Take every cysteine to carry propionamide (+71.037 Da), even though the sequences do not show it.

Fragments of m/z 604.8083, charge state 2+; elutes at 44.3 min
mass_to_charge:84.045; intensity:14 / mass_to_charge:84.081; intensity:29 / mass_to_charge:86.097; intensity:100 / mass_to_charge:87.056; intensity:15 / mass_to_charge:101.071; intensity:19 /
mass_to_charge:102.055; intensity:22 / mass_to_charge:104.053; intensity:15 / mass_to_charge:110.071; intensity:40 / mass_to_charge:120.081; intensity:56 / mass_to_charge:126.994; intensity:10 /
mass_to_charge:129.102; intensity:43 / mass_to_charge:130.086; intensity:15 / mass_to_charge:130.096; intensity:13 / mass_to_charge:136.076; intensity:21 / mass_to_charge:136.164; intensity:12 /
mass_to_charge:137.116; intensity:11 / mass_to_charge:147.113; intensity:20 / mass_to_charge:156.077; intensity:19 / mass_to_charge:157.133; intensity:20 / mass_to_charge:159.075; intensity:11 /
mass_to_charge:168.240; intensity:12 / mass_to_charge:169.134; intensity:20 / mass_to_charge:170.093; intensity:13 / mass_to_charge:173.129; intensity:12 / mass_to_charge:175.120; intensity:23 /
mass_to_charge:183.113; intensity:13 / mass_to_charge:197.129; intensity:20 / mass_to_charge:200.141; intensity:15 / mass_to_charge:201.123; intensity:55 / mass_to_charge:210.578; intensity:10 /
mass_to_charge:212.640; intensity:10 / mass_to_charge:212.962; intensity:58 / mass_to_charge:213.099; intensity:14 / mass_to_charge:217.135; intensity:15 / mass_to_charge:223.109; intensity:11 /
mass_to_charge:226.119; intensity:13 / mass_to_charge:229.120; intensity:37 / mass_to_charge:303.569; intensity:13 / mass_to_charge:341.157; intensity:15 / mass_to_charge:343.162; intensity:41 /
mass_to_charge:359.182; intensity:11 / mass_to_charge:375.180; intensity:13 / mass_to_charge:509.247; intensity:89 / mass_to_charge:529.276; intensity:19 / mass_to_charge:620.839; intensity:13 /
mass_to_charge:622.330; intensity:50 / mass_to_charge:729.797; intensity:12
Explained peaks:
156.077	y1
213.099	y2
341.157	y3
509.247	y5
622.330	y6
229.120	b2
343.162	b3
201.123	a2
84.045	Imm-E-H2O
86.097	Imm-L/I
87.056	Imm-N
101.071	Imm-Q
102.055	Imm-E
104.053	Imm-M
110.071	Imm-H
Candidates, best first:
1. VENMIIPAQGH: near certain, 99%
Mods: none | Molecular formula: C52H85N15O16S | Calculated monoisotopic mass: 1207.6019 Da | Mass error: +0.1 ppm | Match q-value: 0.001 | Protein: Lectin, mannose binding 1 (LMAN1, F1ME46) | Position in protein: 291-301 | Measured neutral mass: 1207.602 Da | Order taken from the database: V1-E2, M4-I5, P7-A8

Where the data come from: The origin of the sample is Bos taurus. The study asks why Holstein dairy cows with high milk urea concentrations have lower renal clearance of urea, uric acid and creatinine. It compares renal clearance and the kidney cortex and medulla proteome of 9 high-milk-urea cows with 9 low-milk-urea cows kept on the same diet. Conditions of this sample: strain: German Holstein; material: kidney cortex and medulla; medium: total mixed ration, 15% crude protein. Digestion protease: trypsin. What were the spectra measured on? Q Exactive HF.